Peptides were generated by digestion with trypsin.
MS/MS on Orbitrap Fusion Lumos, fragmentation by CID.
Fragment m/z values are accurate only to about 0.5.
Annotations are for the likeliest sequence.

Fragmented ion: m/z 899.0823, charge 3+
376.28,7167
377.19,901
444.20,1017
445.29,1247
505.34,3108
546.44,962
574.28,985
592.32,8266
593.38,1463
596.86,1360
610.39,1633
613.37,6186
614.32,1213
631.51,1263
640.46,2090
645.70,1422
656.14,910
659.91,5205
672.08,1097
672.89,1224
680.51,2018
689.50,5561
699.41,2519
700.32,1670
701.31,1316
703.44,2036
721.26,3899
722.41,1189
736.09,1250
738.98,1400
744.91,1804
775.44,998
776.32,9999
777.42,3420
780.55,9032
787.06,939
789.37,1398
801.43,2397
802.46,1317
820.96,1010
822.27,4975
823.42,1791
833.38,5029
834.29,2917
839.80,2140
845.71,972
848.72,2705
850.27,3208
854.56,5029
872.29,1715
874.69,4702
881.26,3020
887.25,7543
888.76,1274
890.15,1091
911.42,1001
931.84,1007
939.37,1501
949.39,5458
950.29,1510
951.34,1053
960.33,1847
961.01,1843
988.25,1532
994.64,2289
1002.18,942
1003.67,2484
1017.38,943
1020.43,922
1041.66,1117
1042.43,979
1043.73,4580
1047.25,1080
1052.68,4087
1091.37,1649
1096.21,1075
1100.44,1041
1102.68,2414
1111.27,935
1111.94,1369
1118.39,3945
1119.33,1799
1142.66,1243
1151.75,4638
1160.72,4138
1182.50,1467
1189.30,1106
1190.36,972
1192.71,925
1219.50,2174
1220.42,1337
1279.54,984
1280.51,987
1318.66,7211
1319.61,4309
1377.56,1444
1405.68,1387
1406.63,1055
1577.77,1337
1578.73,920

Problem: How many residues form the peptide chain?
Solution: 22 residues in total.

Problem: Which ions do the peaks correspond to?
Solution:
376.28 y1 +K[TMT6plex]
505.34 y2 +E
592.32 y3 +S
721.26 y4 +E
822.27 y5 +T
1118.39 y7 +S[Phospho]E
1189.30 y8 +A
1377.56 y10 +ST
689.50 y10^2+
738.98 y11^2+ +V
839.80 y13^2+ +SD
931.84 y15^2+ +PS
960.33 y16^2+ +G
445.29 b3 +[TMT6plex]-TGG
613.37 b5 +PA
776.32 b6 +Y
833.38 b7 +G
1017.38 b9 +PS
1219.50 b11 +SD
610.39 b11^2+
1318.66 b12 +V
659.91 b12^2+
1405.68 b13 +S
1577.77 b15 +TA
789.37 b15^2+
1052.68 b19^2+
1096.21 b20^2+ +S
1160.72 b21^2+ +E
574.28 y3-18
1020.43 y7-98
1100.44 y7-18
1091.37 y8-98
1279.54 y10-98
780.55 b15-18^2+
1003.67 b19-98^2+
1043.73 b19-18^2+
1047.25 b20-98^2+
1151.75 b21-18^2+
703.44 b13^2+ or y4-18
377.19 y1 isotope
593.38 y3 isotope
614.32 b5 isotope
722.41 y4 isotope
777.42 b6 isotope
823.42 y5 isotope
834.29 b7 isotope
1119.33 y7 isotope
1190.36 y8 isotope
1220.42 b11 isotope
1280.51 y10-98 isotope
1319.61 b12 isotope
1406.63 b13 isotope
1578.73 b15 isotope

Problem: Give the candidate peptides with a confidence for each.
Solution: [TMT6plex]-TGGPAYGPSSDVSTAS[Phospho]ETESEK[TMT6plex] - 0.90

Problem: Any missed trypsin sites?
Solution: Zero missed sites.

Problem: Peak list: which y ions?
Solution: y1, y2, y3, y4, y5, y7, y8, y10, y11, y13, y15 and y16.